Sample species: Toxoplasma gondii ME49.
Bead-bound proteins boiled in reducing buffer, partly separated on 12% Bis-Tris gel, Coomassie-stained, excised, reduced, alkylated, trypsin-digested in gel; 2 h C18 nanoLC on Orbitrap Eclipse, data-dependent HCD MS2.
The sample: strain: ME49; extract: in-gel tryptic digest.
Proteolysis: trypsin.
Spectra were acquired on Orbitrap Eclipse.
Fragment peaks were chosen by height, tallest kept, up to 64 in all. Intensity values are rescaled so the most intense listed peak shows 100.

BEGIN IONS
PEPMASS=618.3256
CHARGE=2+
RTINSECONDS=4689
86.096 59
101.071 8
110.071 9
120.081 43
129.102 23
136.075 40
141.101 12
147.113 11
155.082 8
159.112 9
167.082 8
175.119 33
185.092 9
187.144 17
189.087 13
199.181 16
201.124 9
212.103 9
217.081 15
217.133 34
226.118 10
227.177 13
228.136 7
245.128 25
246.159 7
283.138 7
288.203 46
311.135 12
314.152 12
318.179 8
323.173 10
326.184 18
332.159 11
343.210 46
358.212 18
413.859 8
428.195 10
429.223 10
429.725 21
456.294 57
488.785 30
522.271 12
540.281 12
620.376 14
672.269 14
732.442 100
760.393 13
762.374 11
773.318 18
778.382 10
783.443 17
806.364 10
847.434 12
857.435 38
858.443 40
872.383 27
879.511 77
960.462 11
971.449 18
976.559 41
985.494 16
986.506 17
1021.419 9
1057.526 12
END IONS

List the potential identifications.
GDSPFLYLPAR [0.99]

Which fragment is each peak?
imm(L/I) (86.10), imm(F) (120.08), imm(Y) (136.08), int SP-H2O (167.08), y1 (175.12), int SP (185.09), int PF-CO (217.13), int PF (245.13), y2 (246.16), int SPF-H2O (314.15), y3-NH3 (326.18), int SPF (332.16), y3 (343.21), y6-NH3++ (358.21), y4 (456.29), y8++ (488.79), y6 (732.44), y7 (879.51), y8 (976.56)
Further peaks fit a co-eluting peptide: LIAPPQYVVVTSC(cam)YDK/3 at m/z 618.32, with y1 (147.11), b2 (227.18), b6 (620.38), y5 (672.27), y6 (773.32), b7 (783.44), y7 (872.38), y8 (971.45)